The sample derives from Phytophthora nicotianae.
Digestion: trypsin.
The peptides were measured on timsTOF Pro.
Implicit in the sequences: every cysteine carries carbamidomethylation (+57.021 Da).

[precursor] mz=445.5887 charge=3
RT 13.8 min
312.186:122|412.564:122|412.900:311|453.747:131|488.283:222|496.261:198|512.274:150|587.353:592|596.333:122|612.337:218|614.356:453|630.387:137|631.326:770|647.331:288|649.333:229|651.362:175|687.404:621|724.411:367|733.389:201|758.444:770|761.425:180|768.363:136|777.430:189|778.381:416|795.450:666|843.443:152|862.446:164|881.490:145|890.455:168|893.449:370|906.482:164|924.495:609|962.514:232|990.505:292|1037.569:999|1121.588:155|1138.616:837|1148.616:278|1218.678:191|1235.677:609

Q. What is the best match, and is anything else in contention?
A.
1) VPTLEAHVNQVK	0.99

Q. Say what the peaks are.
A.
412.564,y11+++
453.747,y8-H2O++
488.283,y4
512.274,int. PTLEA
587.353,y5
649.333,int. PTLEAH
724.411,y6
795.450,y7
906.482,y8-H2O
924.495,y8
1037.569,y9
1121.588,y10-NH3
1138.616,y10
1235.677,y11